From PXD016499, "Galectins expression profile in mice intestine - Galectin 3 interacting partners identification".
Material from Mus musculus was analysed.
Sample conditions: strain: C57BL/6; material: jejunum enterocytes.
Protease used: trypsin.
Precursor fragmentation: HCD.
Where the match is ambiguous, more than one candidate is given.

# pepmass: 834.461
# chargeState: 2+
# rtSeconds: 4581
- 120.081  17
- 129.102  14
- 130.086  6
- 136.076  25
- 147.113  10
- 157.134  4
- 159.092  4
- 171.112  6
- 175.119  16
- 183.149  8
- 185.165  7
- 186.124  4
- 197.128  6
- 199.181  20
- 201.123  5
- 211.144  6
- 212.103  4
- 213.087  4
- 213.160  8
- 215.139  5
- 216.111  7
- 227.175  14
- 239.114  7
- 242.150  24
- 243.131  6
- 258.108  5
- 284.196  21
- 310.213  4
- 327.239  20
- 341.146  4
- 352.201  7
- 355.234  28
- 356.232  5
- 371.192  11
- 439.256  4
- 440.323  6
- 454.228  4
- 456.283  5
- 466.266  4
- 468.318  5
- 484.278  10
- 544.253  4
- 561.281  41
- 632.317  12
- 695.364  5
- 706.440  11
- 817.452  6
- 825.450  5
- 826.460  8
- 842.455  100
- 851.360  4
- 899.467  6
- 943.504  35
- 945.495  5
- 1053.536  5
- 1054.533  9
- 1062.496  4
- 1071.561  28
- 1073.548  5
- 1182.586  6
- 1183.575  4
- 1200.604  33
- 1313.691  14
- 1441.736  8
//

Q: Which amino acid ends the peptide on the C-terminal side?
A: Arginine, i.e. R.

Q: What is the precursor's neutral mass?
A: That works out to 1666.907 Da: (m/z − 1.00728) × 2.

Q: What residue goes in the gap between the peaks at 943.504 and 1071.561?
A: A gap of 128.057 fits glutamine (Q), residue mass 128.059.

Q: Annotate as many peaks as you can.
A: 175.119 y1 +R, 561.281 y5, 632.317 y6 +A, 842.455 y8 +PL, 943.504 y9 +T, 1071.561 y10 +Q, 1200.604 y11 +E, 1313.691 y12 +L, 1441.736 y14 +GA, 227.175 b2 +LL, 284.196 b3 +G, 355.234 b4 +A, 468.318 b5 +L, 826.460 b8 +EQT, 544.253 y5-NH3, 1054.533 y10-NH3, 1182.586 y11-H2O, 1183.575 y11-NH3, 199.181 a2, 327.239 a4, 440.323 a5, 825.450 prec-H2O++, 171.112 int. LG, 183.149 int. PL-CO, 211.144 int. PL, 242.150 int. LGA, 258.108 int. EQ, 371.192 int. LEQ

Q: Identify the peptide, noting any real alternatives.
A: LLGALEQTPLAPMASR
Confidence: 0.99

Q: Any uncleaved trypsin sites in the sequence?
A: None present.